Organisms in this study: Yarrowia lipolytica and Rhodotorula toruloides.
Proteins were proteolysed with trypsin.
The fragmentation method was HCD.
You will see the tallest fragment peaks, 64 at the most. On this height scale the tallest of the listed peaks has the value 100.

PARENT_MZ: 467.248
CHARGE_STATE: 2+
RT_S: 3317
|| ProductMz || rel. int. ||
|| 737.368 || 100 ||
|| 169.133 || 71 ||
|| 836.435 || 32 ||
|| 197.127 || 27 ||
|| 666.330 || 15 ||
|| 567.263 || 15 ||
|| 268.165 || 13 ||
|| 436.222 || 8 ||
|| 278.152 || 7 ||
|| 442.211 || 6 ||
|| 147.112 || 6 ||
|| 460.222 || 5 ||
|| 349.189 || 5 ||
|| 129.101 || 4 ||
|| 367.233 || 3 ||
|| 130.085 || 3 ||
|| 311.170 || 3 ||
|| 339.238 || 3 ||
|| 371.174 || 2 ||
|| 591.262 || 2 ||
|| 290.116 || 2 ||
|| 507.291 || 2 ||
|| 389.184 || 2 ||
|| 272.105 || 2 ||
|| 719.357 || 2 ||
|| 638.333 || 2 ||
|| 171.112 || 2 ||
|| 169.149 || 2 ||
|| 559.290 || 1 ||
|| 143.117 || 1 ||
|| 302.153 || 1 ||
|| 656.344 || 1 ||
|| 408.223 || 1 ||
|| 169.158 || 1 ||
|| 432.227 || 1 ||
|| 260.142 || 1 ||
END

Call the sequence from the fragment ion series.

Precursor m/z = 467.248, charge = 2+, neutral mass = 932.481 Da.

y-ion series, C-terminus onward, starting at 19.018 (water plus a proton):
y1 147.112: +128.094 = K
y2 278.152: +131.040 = M
y3 349.189: +71.037 = A
y4 436.222: +87.033 = S
y5 567.263: +131.041 = M
y6 666.330: +99.067 = V
y7 737.368: +71.038 = A
y8 836.435: +99.067 = V
Remainder from the last y ion to MH+: 97.05 = P

We read the b series from the N-terminus, starting from a proton (1.007):
b2 197.127: +196.120 = maybe P + V; order not shown
b3 268.165: +71.038 = A
b4 367.233: +99.068 = V
b(n) 656.344: +289.111 = a stretch of undetermined residues
Last b ion to MH+ minus water: 259.13 = maybe K + M; order not shown

The spectrum matches PVAVMSAMK, whose calculated mass is 932.482 Da.

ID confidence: confident, 99%
Ions assigned: y1 at 147.112, y2 at 278.152, y3 at 349.189, y4 at 436.222, y5 at 567.263, y6 at 666.330, y7 at 737.368, y8 at 836.435, b2 at 197.127, b3 at 268.165, b4 at 367.233, b7 at 656.344, y1-H2O at 129.101, y1-NH3 at 130.085, y2-H2O at 260.142, y7-H2O at 719.357, b7-H2O at 638.333, a2 at 169.133, a4 at 339.238, int VA-CO at 143.117, int VA at 171.112, int MSA-H2O at 272.105, int MSA at 290.116, int AVM at 302.153, int AVMS at 389.184